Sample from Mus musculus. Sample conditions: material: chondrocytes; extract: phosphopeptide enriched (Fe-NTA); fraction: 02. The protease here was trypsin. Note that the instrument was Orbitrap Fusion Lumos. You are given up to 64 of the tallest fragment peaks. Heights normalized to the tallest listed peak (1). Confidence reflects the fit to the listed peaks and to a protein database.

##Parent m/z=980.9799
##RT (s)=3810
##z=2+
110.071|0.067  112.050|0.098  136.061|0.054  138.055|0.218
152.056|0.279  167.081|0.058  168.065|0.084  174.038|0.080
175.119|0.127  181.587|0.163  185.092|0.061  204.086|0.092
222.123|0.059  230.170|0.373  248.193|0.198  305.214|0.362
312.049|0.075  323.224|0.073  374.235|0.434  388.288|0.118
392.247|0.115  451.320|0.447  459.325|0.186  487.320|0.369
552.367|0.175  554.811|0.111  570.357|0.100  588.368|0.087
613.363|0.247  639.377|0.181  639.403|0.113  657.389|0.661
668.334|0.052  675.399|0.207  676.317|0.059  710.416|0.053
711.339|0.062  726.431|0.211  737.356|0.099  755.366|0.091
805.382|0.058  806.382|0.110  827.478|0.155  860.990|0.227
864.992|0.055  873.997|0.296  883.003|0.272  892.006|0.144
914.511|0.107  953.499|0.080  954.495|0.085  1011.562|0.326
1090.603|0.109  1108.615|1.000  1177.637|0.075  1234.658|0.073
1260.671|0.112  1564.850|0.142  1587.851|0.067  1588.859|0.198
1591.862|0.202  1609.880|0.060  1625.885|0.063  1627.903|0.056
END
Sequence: [+304.2071]-S[+79.9663]ITS[+79.9663]PPSTSSTK[+304.2071] - 98%
Elemental formula: C65[13C]14H137N15[15N]4O33P2 | Calculated monoisotopic mass: 1959.9453 Da | Precursor error: -0.0 ppm | Bond coverage: 8 of 11 | Protein: Nuclear factor 1 X-type (Nfix, P70257) | Residues the ladder does not order: S1-S4
Fragment ions:
m/z 451.320: y1
m/z 552.367: y2
m/z 639.403: y3
m/z 726.431: y4
m/z 827.478: y5
m/z 914.511: y6
m/z 1011.562: y7
m/z 1108.615: y8
m/z 554.811: y8^2
m/z 1090.603: y8-18
m/z 1177.637: y9-98
m/z 487.320: b2-98
m/z 588.368: b3-98
m/z 668.334: b3-18
m/z 755.366: b4-98
m/z 305.214: intact tag